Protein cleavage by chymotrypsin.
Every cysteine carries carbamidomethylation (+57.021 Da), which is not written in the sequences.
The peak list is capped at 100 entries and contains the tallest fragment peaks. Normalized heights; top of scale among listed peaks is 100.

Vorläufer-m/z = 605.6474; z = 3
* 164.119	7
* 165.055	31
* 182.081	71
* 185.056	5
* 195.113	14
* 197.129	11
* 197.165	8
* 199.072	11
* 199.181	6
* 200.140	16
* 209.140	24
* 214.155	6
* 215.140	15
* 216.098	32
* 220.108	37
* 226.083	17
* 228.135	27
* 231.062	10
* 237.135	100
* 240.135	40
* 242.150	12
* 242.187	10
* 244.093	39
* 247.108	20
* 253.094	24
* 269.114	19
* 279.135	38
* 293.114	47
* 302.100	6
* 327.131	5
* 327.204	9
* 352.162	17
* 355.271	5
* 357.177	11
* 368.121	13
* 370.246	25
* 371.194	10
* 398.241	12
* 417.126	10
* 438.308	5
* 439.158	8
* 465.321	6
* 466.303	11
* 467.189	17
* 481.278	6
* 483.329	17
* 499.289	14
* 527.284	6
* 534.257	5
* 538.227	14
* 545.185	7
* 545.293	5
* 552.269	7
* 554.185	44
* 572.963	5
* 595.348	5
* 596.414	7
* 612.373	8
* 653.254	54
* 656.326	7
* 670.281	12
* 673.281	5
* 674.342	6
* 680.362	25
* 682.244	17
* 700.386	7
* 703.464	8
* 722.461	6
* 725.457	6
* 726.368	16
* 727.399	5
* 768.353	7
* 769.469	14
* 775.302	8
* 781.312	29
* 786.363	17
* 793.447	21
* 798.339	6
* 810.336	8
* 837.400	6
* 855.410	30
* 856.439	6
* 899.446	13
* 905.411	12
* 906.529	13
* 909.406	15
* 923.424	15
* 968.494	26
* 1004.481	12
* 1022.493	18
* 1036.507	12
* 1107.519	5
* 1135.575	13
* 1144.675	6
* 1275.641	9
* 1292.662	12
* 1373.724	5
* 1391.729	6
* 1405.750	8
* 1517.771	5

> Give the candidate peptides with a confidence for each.
VHDDADQKIIKQLEY
Reliability: almost certain, 99%
Other contenders: none found

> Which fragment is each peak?
- y1, 182.081
- a2, 209.140
- b2, 237.135
- y2-H2O, 293.114
- DDA internal, 302.100
- b6++, 327.131
- b3, 352.162
- KII internal, 355.271
- HDD internal, 368.121
- QKI internal, 370.246
- QLE internal, 371.194
- DDAD internal, 417.126
- HDDA internal, 439.158
- b4, 467.189
- QKII internal, 483.329
- KQLE internal, 499.289
- y4-H2O, 534.257
- b5, 538.227
- y4, 552.269
- b6, 653.254
- y5, 680.362
- b7, 781.312
- y6, 793.447
- y7, 906.529
- b8, 909.406
- b9-H2O, 1004.481
- b9, 1022.493
- b10, 1135.575
- y9-H2O, 1144.675
- b12-H2O, 1373.724
- b12, 1391.729